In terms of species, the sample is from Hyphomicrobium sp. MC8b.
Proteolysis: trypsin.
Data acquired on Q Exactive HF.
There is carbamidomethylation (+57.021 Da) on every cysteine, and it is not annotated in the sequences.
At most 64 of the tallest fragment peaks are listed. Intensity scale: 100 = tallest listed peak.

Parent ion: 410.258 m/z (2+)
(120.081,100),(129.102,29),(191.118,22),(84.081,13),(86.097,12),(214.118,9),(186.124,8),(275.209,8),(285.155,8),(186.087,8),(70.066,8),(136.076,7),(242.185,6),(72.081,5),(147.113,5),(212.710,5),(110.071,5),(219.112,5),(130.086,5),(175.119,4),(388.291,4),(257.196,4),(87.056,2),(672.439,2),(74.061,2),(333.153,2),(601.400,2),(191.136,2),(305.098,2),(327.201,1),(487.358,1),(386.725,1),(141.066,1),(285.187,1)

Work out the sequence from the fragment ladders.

The precursor at m/z 410.258, charge 2+, has a neutral mass of 818.501 Da.

From a start of water plus a proton (19.018), the y ions read from the C-terminal end:
y1 147.113: +128.095 = K
y2 275.209: +128.096 = K
y3 388.291: +113.082 = L/I
y4 487.358: +99.067 = V
y5 601.400: +114.042 = N
y6 672.439: +71.039 = A
End of the y ladder to MH+: 147.07 = F

Here is the b series, read from the N-terminus and starting from a proton (1.007):
b2 219.112: +218.105 = a gap consistent with A + F
b3 333.153: +114.041 = N

Record: peptide FANVLKK, matched; mass 818.501 Da, calculated. The steps do not tell L from I, so the letters chosen there are not shown by the ladders.

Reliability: 99%
Fragment annotation: 72.081 (imm. V); 84.081 (imm. K-NH3); 86.097 (imm. L/I); 87.056 (imm. N); 120.081 (imm. F); 129.102 (y1-H2O); 130.086 (y1-NH3); 147.113 (y1); 186.087 (internal AN); 186.124 (internal NV-CO); 191.118 (a2); 214.118 (internal NV); 219.112 (b2); 242.185 (internal LK); 257.196 (y2-H2O); 275.209 (y2); 285.155 (internal ANV); 327.201 (internal NVL); 333.153 (b3); 388.291 (y3); 487.358 (y4); 601.400 (y5); 672.439 (y6)